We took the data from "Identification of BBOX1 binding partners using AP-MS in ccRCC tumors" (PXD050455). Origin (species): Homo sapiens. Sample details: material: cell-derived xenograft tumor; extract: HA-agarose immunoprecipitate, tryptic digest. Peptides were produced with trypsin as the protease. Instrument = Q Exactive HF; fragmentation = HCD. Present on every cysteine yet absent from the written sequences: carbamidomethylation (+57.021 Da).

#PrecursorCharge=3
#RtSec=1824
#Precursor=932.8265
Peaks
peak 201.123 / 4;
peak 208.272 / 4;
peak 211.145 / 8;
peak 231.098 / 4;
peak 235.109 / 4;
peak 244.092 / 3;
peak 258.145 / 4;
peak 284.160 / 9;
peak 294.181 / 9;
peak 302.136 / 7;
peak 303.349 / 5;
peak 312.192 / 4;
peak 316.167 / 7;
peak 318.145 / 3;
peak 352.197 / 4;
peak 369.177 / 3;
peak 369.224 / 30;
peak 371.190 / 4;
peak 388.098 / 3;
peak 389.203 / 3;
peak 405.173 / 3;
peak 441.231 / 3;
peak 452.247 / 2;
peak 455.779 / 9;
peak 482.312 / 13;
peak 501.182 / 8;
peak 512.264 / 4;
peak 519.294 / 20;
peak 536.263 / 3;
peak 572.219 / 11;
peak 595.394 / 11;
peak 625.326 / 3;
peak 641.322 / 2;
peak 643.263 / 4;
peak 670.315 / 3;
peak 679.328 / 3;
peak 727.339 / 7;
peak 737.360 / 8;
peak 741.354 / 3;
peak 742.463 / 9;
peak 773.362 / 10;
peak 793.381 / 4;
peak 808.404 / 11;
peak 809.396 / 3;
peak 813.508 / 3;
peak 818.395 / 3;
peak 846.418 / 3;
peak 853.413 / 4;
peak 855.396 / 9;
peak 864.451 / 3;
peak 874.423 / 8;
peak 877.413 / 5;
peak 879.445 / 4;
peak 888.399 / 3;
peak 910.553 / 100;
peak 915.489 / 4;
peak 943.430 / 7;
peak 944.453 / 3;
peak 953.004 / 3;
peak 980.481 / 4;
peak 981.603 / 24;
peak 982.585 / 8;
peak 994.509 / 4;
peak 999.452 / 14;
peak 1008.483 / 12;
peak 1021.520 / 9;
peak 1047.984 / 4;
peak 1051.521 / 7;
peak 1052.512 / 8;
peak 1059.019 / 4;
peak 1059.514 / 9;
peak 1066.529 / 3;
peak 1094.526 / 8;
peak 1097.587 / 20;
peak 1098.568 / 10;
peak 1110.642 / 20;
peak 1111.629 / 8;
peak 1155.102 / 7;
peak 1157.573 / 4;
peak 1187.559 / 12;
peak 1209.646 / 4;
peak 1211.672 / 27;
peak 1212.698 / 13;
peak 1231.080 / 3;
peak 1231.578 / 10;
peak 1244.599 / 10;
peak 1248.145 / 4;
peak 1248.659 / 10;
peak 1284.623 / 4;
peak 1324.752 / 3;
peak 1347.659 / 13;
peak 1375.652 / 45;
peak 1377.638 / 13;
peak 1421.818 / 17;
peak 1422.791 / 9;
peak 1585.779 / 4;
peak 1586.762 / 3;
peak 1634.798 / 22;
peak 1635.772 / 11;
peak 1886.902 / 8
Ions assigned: 369.224 y3; 482.312 y4; 595.394 y5; 742.463 y6; 813.508 y7; 910.553 y8; 455.779 y8++; 981.603 y9; 1110.642 y10; 1211.672 y11; 1324.752 y12; 1421.818 y13; 1097.587 y20++; 1155.102 y21++; 1248.145 y23++; 389.203 b4; 1157.573 b11; 1244.599 b12; 1375.652 b13; 1585.779 b15; 1886.902 b18; 352.197 y3-NH3; 284.160 b3-H2O; 371.190 b4-H2O; 679.328 b13-H2O++; 1347.659 a13; 201.123 internal SL; 211.145 internal PL; 231.098 internal TE; 294.181 internal PLT-H2O; 302.136 internal SVD; 312.192 internal PLT; 316.167 internal PAF; 369.177 internal EAPA; 441.231 internal PLTE
Possible peptides:
1. TSLSVDPSRVDSMPLTEAPAFILPPR (99%)
Elemental formula: C124H202N32O39S | Mass error: +1.8 ppm | Share of listed intensity explained: 52% | Source protein: Myosin light chain kinase, smooth muscle (MYLK, Q15746) | Taxon: Homo sapiens | Neutral mass: 2795.458 Da | Residues whose order the peaks leave open: T1-L3, P7-D11, P24-R26